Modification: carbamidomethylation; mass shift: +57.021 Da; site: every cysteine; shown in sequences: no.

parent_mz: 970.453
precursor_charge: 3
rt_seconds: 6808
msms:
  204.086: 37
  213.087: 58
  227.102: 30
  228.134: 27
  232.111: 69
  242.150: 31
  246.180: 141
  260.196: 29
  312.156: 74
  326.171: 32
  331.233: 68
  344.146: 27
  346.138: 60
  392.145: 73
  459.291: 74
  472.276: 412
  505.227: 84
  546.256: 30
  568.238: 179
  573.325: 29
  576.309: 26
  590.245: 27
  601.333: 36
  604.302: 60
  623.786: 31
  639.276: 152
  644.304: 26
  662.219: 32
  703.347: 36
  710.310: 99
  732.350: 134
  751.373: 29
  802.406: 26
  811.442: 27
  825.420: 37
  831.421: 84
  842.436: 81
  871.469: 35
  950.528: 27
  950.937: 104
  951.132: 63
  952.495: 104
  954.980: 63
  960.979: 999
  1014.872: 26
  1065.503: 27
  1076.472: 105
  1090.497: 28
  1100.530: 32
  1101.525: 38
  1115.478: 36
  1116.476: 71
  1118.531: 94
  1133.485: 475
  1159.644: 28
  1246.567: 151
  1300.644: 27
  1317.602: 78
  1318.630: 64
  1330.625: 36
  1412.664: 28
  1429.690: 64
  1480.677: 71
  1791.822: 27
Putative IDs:
  VDEFLQVEGTPDVYAIGDCNNTPEVK | confident
Mods: only the fixed ones | Molecular formula: C126H193N31O46S | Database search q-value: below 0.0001 | Protein's organism: Nematostella vectensis | Observed mass: 2908.337 Da
Assignments:
213.087	int. PD
227.102	int. PE
228.134	int. QV
242.150	int. LQ
246.180	y2
312.156	int. PDV
326.171	int. PEV
344.146	b3
392.145	int. DEF
472.276	y4
505.227	int. DEFL
546.256	int. PDVYA
573.325	y5
604.302	b5
623.786	y11++
732.350	b6
831.421	b7
1076.472	y9
1100.530	b10-H2O
1101.525	b10-NH3
1115.478	y10-H2O
1116.476	y10-NH3
1118.531	b10
1133.485	y10
1246.567	y11
1317.602	y12
1330.625	b12
1412.664	b13-NH3
1429.690	b13
1480.677	y13
1791.822	y16

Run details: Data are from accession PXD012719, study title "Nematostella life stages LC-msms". The sample originates from Nematostella vectensis. Proteins were subjected to digestion with trypsin. Acquired on Q Exactive with HCD.